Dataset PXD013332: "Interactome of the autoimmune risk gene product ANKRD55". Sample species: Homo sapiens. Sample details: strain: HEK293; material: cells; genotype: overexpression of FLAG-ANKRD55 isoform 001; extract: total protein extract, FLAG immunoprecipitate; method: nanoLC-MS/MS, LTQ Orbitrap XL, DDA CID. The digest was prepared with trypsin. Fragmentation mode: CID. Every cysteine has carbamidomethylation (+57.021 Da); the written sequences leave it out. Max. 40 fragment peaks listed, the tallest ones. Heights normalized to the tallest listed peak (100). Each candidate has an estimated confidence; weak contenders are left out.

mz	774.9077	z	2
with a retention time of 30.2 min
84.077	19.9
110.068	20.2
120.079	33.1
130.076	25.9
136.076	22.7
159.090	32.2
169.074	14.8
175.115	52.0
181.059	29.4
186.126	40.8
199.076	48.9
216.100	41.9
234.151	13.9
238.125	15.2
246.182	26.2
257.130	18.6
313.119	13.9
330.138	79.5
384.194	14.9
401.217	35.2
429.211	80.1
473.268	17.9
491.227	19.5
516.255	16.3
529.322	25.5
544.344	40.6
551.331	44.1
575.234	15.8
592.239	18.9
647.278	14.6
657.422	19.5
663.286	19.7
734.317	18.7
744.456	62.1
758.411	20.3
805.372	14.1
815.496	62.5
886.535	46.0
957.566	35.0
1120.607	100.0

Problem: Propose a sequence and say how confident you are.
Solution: SQNVM[+31.9898]AAASIANIVK (strong, 90%)

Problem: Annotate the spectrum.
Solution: 246.182 = y2+, 544.344 = y5+, 657.422 = y6+, 744.456 = y7+, 815.496 = y8+, 886.535 = y9+, 957.566 = y10+, 1120.607 = y11+, 216.100 = b2+, 330.138 = b3+, 429.211 = b4+, 592.239 = b5+, 663.286 = b6+, 734.317 = b7+, 313.119 = b3-NH3+, 401.217 = a4+

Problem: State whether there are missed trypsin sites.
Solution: None present.

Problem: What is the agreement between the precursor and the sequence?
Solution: Computed m/z 774.9061, giving +2.0 ppm error.

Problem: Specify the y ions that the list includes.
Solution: y2, y5, y6, y7, y8, y9, y10 and y11.

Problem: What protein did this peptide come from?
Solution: T-complex protein 1 subunit alpha (TCP1, P17987), residues 19 to 33.